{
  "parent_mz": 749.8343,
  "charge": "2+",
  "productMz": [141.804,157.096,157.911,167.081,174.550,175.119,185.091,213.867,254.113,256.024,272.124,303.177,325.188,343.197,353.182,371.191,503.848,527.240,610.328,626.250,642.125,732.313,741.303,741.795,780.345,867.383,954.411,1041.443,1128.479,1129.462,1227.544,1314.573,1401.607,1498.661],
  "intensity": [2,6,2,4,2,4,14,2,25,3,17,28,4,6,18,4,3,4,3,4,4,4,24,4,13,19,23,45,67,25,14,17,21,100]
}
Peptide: PSSVSSSSSTSSDQR, very high
Mods: none | Molecular formula: C56H95N19O29 | Calculated monoisotopic mass: 1497.6543 Da | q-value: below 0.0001 | Protein match: Protein sprouty homolog 4 (SPRY4, Q9C004) | Protein positions: 96-110 | Species: Homo sapiens | Residues whose order the peaks leave open: S9-D13
Fragment assignments:
ion	m/z
parent	1498.661
y11	1128.479
y10	1041.443
y2	303.177
b3-H2O	254.113
y9	954.411
y14	1401.607
y8	867.383
b4-H2O	353.182
y13	1314.573
b3	272.124
y12	1227.544
b2	185.091
y7	780.345
a2	157.096
a4	343.197
b4	371.191
y1	175.119
b2-H2O	167.081
b6-H2O	527.240

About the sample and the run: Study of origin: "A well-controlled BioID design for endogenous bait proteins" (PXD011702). The sample was taken from Homo sapiens. HCT116 cells, doxorubicin 1 µM and biotin 50 µM for 24 h, RIPA lysis, streptavidin bead enrichment of biotinylated proteins, on-bead trypsin digestion, label-free LC-MS/MS on Q Exactive (HCD). Proteolytic enzyme: trypsin. Spectra were acquired on Q Exactive. Multiply charged fragments may be listed at their singly charged m/z, since the data were charge-deconvoluted.